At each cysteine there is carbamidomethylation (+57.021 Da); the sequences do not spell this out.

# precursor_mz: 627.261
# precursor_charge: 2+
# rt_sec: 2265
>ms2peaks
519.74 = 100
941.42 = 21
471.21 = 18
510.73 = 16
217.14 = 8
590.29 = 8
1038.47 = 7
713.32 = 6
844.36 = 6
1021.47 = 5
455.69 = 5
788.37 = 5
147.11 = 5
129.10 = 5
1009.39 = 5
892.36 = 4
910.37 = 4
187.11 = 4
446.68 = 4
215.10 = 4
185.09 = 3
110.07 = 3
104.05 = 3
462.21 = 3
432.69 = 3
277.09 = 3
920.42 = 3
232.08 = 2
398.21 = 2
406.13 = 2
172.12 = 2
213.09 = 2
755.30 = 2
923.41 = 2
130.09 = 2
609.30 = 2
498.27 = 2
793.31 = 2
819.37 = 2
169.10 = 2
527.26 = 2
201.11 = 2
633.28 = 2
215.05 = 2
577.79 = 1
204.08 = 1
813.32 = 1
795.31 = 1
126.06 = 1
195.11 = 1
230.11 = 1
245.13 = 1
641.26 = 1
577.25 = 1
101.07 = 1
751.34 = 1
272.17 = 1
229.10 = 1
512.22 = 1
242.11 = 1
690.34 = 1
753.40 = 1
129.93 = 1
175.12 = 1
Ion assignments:
a2	217.14
y1	147.11
y1-18	129.10
y9	1009.39
Imm-M	104.05
y1-17	130.09
y7	793.31
y6	633.28
b2	245.13
Assignment: MLDTCGDAENK (probable, 90%)
Chemical formula: C48H80N14O21S2
Monoisotopic mass: 1252.5064 Da
Share of listed intensity explained: 10%
From protein: Rho GTPase-activating protein 17 (ARHGAP17, A0A8V0Z535)
Protein positions: 94-104
Neutral mass: 1252.507 Da
Residues the ladder does not order: M1-L2, D3-T4, G6-N10

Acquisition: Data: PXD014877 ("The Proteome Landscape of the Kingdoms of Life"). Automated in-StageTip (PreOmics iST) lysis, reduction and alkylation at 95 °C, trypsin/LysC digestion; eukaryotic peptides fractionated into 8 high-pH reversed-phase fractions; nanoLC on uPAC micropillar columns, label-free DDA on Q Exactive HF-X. enzyme=trypsin. The fragments were produced by HCD.